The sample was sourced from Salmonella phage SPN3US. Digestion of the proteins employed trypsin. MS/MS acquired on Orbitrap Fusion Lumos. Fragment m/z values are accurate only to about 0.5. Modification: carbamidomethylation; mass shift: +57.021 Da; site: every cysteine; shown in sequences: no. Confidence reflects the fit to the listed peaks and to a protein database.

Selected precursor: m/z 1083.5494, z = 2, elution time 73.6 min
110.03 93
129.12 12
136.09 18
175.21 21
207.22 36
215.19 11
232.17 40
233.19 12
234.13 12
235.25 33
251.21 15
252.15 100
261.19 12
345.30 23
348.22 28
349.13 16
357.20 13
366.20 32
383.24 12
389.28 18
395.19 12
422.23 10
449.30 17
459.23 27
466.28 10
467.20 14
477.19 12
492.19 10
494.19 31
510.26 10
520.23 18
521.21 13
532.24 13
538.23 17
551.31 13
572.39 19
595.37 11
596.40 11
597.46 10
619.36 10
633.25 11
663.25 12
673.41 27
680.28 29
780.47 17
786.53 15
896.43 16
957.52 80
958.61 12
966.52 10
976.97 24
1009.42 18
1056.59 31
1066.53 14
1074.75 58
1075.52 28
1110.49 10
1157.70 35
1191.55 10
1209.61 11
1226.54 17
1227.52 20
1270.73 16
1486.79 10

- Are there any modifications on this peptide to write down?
  No reportable modification.

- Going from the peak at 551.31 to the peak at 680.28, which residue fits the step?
  The gap comes to 128.97. The residue that fits is glutamate (E), residue mass 129.04.

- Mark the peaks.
  175.21	y1
232.17	y2
345.30	y3
459.23	y4
572.39	y5
673.41	y6
786.53	y7
957.52	y9
1056.59	y10
1157.70	y11
1270.73	y12
1486.79	y14
252.15	b2
366.20	b3
494.19	b4
551.31	b5
680.28	b6
896.43	b8
1009.42	b9
1110.49	b10
1209.61	b11
215.19	y2-NH3
235.25	b2-NH3
348.22	b3-H2O
477.19	b4-NH3
663.25	b6-NH3
1191.55	b11-H2O
466.28	a4
1074.75	precursor-H2O 2+
958.61	y9 isotope

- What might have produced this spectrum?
  1. HNNQGESELTVGNLTLNIGR - 99%

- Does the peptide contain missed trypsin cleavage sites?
  No, none.